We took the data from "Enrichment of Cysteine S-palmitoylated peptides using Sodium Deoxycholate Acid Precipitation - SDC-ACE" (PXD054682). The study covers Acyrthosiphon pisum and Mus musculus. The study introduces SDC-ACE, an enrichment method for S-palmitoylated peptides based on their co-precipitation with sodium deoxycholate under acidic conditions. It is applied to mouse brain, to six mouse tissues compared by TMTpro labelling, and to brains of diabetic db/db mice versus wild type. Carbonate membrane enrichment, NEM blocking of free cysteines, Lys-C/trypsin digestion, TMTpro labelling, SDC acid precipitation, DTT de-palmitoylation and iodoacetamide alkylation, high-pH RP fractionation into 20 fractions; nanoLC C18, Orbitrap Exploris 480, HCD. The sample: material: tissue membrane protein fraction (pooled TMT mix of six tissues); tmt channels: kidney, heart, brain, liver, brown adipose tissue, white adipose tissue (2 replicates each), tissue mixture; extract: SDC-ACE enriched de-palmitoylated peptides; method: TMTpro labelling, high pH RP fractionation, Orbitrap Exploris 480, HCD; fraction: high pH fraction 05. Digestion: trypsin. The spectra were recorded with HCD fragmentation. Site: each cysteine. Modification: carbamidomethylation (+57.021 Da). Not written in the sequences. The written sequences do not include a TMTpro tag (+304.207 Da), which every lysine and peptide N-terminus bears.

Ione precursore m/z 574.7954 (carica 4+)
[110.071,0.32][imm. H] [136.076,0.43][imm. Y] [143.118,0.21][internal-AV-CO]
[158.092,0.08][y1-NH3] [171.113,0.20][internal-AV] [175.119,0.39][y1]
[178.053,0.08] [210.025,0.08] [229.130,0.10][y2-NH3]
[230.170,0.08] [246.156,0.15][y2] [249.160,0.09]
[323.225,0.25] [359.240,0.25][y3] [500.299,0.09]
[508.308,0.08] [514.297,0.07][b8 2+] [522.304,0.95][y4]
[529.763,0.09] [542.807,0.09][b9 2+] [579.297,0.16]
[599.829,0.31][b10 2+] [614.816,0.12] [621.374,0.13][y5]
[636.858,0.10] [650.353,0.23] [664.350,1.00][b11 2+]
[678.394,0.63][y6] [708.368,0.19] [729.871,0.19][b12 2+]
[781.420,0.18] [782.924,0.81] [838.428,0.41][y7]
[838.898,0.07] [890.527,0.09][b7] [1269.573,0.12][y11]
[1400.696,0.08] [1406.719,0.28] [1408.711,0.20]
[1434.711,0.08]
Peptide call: VAVTGGTHGNEMCGVYLAR (0.99)
Modified residues: only the fixed ones
Error: +4.4 ppm
Intensity explained: 65%
Bond coverage: 12 of 18
Observed mass: 2295.152 Da
Stretches of unproven order: V1-T7